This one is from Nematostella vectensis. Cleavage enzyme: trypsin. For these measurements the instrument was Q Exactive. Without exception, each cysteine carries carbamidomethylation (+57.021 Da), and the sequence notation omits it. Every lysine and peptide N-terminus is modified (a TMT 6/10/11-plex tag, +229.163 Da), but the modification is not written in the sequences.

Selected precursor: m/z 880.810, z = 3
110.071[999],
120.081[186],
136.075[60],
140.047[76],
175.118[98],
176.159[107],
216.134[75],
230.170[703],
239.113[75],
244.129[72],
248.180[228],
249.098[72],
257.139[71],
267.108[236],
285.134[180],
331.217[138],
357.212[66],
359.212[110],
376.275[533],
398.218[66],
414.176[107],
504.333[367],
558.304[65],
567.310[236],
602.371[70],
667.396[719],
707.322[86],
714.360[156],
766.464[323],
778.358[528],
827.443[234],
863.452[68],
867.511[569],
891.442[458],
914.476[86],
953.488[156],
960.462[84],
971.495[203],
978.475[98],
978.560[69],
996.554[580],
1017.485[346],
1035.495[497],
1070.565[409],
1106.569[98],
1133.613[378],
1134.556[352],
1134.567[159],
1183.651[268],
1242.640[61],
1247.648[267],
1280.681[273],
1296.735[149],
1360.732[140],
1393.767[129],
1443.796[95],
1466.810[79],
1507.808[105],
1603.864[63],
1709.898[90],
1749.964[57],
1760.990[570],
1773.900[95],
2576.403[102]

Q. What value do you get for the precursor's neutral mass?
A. 2639.408 Da [(m/z − 1.00728) × 3].

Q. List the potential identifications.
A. EM(+15.99)SNAISGVILFHETVYQK (99%)

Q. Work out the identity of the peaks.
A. y1 (376.275); y2 (504.333); y3 (667.396); y4 (766.464); y5 (867.511); y6 (996.554); y7 (1133.613); y7++ (567.310); y8 (1280.681); y9 (1393.767); y13 (1749.964); b1 (359.212); b4 (707.322); b5 (778.358); b6 (891.442); b7 (978.475); b8 (1035.495); b9 (1134.567); b10 (1247.648); b11 (1360.732); b12 (1507.808); b14 (1773.900); y7-H2O++ (558.304); b5-CH4SO (714.360); b6-CH4SO (827.443); b7-CH4SO (914.476); b7-H2O (960.462); b8-CH4SO (971.495); b8-H2O (1017.485); b9-CH4SO (1070.565); b10-CH4SO (1183.651); b11-CH4SO (1296.735); b12-CH4SO (1443.796); b14-CH4SO (1709.898); a1 (331.217); a6 (863.452); a9 (1106.569); int. HE-CO (239.113); int. SGV (244.129); int. HE-H2O (249.098); int. FH-CO (257.139); int. HE (267.108); int. FH (285.134); int. ISGV (357.212); int. LFH (398.218); int. FHE (414.176); H immonium (110.071); F immonium (120.081); Y immonium (136.075); tag ion (230.170)